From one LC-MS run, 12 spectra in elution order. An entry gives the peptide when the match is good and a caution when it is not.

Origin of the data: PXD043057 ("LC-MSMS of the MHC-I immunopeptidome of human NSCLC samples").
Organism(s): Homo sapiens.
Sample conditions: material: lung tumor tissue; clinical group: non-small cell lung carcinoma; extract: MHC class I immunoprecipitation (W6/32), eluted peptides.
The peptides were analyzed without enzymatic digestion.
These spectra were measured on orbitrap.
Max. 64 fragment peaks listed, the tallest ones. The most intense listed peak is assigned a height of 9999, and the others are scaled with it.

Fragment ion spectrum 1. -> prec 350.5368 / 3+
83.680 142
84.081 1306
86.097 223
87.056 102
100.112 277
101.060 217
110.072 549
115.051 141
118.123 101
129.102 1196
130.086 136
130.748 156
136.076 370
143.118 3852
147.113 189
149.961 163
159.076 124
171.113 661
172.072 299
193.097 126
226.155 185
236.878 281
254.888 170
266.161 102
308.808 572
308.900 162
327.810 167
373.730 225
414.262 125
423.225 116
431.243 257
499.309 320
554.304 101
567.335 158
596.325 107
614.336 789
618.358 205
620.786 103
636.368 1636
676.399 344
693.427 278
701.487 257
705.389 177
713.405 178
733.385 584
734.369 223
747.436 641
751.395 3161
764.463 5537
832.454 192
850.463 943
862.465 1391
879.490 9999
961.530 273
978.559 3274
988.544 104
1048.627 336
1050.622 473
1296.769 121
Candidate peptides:
1. AVDAPRRHK [firm, 98%]
Labelled peaks: immonium K-NH3 84.081; immonium H 110.072; y1-H2O+ 129.102; y1-NH3+ 130.086; a2+ 143.118; y1+ 147.113; b2+ 171.113; y2-H2O+ 266.161; y7-H2O++ 431.243; y5-NH3+ 676.399; y5+ 693.427; y6-NH3+ 747.436; y6+ 764.463; y7-NH3+ 862.465; y7+ 879.490; y8-NH3+ 961.530; y8+ 978.559

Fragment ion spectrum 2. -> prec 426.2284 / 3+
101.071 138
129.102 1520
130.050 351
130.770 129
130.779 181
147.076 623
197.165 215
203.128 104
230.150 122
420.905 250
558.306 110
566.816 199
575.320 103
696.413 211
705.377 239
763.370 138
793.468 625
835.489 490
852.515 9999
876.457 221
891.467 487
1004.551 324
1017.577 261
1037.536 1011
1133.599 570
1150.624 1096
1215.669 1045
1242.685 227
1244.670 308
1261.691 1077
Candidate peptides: unassigned

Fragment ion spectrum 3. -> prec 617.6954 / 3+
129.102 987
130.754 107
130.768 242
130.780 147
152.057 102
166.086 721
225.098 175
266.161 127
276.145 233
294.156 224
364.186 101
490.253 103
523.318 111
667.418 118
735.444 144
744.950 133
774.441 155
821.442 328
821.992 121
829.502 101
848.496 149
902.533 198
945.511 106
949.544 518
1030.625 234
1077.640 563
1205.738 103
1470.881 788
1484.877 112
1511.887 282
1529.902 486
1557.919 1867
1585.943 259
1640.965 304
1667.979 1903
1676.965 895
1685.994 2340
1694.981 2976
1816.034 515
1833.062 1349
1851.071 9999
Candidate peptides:
1. GVHSHKKKKIRTSPTF [firm, 99%]
Labelled peaks: a2+ 129.102; y1+ 166.086; int HS 225.098; a3+ 266.161; b3-H2O+ 276.145; b3+ 294.156; y3+ 364.186; int HSHK 490.253; y11++ 667.418; b13-H2O++ 735.444; b7+ 774.441; b8+ 902.533; y8+ 949.544; b9+ 1030.625; y9+ 1077.640; y10+ 1205.738; y12+ 1470.881; y13+ 1557.919; b15-H2O+ 1667.979; y14-H2O+ 1676.965; b15+ 1685.994; y14+ 1694.981; precursor+ 1851.071

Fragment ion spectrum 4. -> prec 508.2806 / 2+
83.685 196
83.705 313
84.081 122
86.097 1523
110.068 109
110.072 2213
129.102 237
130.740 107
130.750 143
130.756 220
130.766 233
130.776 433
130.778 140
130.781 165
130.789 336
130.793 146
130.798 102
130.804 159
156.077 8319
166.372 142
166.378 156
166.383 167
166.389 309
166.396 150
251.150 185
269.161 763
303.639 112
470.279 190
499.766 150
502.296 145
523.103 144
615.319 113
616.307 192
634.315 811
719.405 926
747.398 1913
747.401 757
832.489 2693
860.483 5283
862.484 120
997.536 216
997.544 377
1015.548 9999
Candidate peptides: no confident match

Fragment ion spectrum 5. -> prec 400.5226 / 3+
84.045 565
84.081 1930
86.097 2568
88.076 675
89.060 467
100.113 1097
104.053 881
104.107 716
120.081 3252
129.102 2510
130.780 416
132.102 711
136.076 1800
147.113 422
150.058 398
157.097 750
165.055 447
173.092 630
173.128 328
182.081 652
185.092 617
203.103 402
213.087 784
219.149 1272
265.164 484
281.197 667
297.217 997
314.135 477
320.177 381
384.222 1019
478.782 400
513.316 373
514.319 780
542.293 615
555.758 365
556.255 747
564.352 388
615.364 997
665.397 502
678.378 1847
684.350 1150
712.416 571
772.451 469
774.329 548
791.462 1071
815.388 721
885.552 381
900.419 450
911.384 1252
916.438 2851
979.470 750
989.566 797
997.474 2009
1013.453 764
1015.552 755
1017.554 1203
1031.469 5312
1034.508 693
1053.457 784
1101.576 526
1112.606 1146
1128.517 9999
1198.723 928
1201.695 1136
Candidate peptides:
1. APDTMKRYSM [firm, 99%]
Labelled peaks: immonium K-NH3 84.081; immonium M 104.053; immonium Y 136.076; y1+ 150.058; int PDT 314.135; y9-H2O++ 555.758; y4+ 556.255; y5+ 684.350; y6+ 815.388; y7+ 916.438; y8-H2O+ 1013.453; y8+ 1031.469; y9+ 1128.517

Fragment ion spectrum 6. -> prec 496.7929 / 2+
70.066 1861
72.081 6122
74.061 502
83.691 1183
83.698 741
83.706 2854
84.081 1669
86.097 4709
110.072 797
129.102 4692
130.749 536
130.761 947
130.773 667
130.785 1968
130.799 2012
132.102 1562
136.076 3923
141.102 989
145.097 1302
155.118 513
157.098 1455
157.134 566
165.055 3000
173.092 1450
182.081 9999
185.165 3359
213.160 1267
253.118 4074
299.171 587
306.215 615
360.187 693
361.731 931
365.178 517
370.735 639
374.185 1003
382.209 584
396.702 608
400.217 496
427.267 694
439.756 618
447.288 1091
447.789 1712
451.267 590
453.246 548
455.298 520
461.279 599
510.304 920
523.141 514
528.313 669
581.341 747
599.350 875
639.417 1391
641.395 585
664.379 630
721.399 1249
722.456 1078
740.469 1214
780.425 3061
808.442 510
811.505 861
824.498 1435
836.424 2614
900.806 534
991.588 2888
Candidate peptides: no peptide assigned
Several fragments fit a peptide of similar m/z: VLKNLATAY, 2+, precursor 496.79. Ions: y1+ 182.081; b2+ 213.160; y2+ 253.118; b4+ 455.298; b6+ 639.417; b7+ 740.469; y7+ 780.425; b8+ 811.505

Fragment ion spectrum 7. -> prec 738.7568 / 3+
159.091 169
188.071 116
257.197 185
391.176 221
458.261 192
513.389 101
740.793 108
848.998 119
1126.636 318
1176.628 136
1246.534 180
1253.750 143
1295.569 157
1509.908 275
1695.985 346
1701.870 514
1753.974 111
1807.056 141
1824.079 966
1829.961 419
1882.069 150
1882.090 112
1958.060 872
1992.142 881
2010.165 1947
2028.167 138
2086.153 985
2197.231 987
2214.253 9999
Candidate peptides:
1. KKKKPKKEEEQKWKWW [firm, 99%]
Labelled peaks: immonium W 159.091; b2+ 257.197; y2+ 391.176; b4+ 513.389; b10+ 1253.750; b12+ 1509.908; b13+ 1695.985; y12+ 1701.870; b14-NH3+ 1807.056; b14+ 1824.079; y13+ 1829.961; y14+ 1958.060; b15-H2O+ 1992.142; b15+ 2010.165; y15+ 2086.153; precursor+ 2214.253

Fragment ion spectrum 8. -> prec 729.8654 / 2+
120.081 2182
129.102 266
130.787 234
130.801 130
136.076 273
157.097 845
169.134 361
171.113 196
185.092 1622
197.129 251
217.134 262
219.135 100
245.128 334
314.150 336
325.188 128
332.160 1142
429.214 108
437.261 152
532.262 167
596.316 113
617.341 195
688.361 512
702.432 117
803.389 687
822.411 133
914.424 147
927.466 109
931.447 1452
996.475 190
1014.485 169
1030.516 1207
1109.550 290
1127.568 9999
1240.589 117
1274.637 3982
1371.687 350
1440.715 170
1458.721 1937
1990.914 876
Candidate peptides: no reliable match

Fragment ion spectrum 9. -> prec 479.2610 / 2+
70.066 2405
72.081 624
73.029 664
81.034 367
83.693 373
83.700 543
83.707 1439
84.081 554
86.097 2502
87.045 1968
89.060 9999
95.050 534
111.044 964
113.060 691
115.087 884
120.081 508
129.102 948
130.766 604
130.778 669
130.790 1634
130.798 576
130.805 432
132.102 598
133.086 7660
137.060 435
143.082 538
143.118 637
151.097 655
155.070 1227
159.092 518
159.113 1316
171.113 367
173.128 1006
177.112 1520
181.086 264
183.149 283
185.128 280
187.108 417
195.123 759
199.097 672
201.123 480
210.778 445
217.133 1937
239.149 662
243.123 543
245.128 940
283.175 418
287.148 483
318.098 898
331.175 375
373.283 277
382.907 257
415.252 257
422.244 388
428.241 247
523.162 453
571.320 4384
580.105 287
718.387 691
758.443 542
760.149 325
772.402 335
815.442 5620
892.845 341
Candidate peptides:
1. AAPFPRGEL [fair, 70%]
Labelled peaks: immonium P 70.066; immonium L/I 86.097; a2+ 115.087; immonium F 120.081; y1+ 132.102; b2+ 143.082; y5+ 571.320; y6+ 718.387; y7+ 815.442

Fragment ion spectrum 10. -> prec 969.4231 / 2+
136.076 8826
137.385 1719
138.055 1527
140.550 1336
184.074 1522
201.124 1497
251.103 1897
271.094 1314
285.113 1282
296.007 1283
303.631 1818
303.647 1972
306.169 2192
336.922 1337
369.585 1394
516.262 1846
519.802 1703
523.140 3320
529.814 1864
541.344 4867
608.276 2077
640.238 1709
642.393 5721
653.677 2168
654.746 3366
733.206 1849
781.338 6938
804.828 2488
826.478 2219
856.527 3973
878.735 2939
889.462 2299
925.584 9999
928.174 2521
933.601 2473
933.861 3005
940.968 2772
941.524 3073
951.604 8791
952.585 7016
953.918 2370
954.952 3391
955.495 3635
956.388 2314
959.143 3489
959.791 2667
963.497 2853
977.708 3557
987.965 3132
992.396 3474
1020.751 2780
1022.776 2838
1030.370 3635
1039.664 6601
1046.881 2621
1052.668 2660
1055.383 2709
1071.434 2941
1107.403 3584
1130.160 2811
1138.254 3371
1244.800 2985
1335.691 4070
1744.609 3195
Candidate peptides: no confident match

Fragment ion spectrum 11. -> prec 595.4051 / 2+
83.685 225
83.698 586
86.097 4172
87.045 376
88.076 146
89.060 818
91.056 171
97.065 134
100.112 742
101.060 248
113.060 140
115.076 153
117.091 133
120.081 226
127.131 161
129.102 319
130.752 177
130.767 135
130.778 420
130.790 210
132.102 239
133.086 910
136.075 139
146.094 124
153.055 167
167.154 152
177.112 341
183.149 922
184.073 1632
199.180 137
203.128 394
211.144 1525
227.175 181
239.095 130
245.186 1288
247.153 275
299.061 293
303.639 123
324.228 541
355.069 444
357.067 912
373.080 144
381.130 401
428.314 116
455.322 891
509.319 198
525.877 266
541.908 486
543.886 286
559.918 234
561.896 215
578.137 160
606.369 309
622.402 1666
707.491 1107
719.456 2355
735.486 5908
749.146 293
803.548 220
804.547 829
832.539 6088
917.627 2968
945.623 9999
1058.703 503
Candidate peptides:
1. IPRAALLPLLL [good, 95%]
Labelled peaks: immonium L/I 86.097; y1+ 132.102; a2+ 183.149; b2+ 211.144; y2-H2O+ 227.175; y2+ 245.186; int LLP 324.228; y4+ 455.322; b5+ 509.319; b6+ 622.402; a7+ 707.491; b7+ 735.486; a8+ 804.547; b8+ 832.539; a9+ 917.627; b9+ 945.623; b10+ 1058.703

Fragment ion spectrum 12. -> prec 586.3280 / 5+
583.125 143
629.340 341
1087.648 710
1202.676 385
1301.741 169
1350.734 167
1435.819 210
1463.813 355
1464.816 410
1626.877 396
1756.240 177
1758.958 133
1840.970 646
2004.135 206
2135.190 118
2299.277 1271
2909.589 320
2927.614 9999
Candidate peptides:
1. RLFPDFFTRVALYVDWIRSTLRR [good, 90%]
Labelled peaks: b5+ 629.340; y8+ 1087.648; y9+ 1202.676; y10+ 1301.741; b11+ 1350.734; a12+ 1435.819; b12+ 1463.813; y11+ 1464.816; b13+ 1626.877; b15+ 1840.970; y17-NH3+ 2135.190; y18+ 2299.277; precursor+ 2927.614